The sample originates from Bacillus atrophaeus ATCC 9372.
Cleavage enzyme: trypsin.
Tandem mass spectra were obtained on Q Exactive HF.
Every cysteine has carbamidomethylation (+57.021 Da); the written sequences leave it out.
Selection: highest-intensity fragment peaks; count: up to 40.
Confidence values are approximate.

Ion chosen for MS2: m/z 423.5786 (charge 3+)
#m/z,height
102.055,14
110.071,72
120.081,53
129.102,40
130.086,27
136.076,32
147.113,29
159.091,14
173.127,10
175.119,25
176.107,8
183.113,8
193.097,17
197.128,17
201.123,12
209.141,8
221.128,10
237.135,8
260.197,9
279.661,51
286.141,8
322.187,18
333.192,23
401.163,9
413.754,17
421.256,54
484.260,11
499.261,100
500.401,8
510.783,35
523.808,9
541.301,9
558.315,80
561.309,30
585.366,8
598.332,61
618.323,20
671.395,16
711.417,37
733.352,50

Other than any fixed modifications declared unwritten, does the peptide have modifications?
No modification to report.

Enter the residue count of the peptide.
Its length is 10 residues.

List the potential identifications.
RVQDVIHVFR [0.99]

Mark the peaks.
immonium H 110.071
b2-NH3++ 120.081
y1 175.119
int(HV-CO) 209.141
int(HV) 237.135
y4++ 279.661
y2 322.187
y3 421.256
b4 499.261
y4 558.315
b5 598.332
y5 671.395
b6 711.417

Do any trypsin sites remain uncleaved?
1 in total, after R1.

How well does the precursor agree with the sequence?
The computed m/z is 423.5789; the error is therefore -0.8 ppm.

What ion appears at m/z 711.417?
m/z 711.417 is labelled b6, which refers to the first 6 residues (RVQDVI), charge 1+.

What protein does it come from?
N-acetyl-alpha-D-glucosaminyl L-malate synthase BshA (BATR1942_09095, A0ABM5LXX0), residues 213 to 222.